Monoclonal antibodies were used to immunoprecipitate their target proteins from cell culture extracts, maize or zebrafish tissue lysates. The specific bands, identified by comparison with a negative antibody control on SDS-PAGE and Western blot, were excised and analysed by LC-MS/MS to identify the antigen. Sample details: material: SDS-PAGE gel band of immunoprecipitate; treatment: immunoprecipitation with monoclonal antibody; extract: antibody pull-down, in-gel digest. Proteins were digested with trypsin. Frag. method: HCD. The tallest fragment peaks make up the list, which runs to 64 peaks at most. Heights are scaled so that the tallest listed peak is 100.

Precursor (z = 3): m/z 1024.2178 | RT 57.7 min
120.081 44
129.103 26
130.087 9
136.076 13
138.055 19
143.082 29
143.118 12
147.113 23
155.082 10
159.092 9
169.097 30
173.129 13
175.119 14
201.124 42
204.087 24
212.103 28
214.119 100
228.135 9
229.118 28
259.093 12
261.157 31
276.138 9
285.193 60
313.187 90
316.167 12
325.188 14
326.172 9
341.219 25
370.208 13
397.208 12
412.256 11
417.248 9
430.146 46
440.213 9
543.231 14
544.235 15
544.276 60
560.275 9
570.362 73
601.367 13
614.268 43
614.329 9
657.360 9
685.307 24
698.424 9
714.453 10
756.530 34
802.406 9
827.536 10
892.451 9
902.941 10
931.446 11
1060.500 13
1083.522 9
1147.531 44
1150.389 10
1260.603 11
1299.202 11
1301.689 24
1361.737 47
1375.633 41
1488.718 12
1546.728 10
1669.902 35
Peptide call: AAAVVGINSETIM(ox)KPASISEEELLNLINK
Conf.: probable, 90%
Intensity explained: 33% | Source protein: Bifunctional methylenetetrahydrofolate dehydrogenase/cyclohydrolase, mitochondrial (MTHFD2, P13995) | Residues: 91-119 | Species: Homo sapiens | Measured neutral mass: 3069.632 Da | Residues whose order the peaks leave open: G6-K14, P15-I18, S19-E22, N25-I27
Marked peaks:
- y1, 147.113
- y2, 261.157
- y5, 601.367
- y6, 714.453
- y7, 827.536
- y11, 1301.689
- y15, 1669.902
- b2, 143.082
- b3, 214.119
- b4, 313.187
- b5, 412.256
- y1-H2O, 129.103
- y1-NH3, 130.087
- a4, 285.193
- internal LLN, 341.219